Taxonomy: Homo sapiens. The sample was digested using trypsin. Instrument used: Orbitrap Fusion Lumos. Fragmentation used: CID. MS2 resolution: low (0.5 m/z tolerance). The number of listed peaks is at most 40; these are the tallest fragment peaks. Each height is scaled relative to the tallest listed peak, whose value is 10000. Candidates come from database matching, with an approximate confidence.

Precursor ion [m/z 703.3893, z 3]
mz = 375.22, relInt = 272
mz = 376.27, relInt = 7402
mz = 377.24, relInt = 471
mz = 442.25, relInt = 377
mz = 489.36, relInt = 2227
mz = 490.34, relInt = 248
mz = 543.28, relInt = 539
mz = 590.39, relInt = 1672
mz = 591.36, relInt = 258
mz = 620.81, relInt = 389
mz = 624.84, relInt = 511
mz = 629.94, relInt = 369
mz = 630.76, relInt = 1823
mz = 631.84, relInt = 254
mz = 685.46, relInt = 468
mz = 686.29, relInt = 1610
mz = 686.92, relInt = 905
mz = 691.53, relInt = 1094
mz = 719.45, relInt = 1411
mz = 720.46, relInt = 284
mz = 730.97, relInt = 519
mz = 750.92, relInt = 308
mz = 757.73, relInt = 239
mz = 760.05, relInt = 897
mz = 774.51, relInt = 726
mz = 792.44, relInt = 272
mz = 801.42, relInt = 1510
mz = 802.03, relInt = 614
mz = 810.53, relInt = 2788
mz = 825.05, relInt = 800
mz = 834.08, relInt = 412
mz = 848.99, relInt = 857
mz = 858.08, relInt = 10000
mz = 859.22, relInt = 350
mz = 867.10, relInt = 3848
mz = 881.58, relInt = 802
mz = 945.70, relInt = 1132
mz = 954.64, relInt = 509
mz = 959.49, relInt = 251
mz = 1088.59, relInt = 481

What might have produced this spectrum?
TVQLTSSELESTLETLK(tmt)
Estimated confidence: firm

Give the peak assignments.
b16-H2O++: 858.08
y1: 376.27
b16++: 867.10
b15++: 810.53
y2: 489.36
y3: 590.39
b13-H2O++: 686.29
b15-H2O++: 801.42
y4: 719.45
y15-H2O++: 945.70
b14++: 760.05
y14-H2O++: 881.58
y13-H2O++: 825.05
y12-H2O++: 774.51
b5: 543.28
y11-H2O++: 730.97
y15++: 954.64
b10: 1088.59
y1 isotope: 377.24
y13++: 834.08
b4: 442.25
b12-H2O++: 629.94
b14-H2O++: 750.92
y4 isotope: 720.46
y3 isotope: 591.36
b9: 959.49
y2 isotope: 490.34

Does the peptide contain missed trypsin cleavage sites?
No, none.

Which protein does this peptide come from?
Leucine-rich PPR motif-containing protein, mitochondrial (LRPPRC, P42704), residues 656 to 672.

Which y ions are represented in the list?
y1, y2, y3, y4, y13 and y15.

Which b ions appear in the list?
b4, b5, b9, b10, b14, b15 and b16.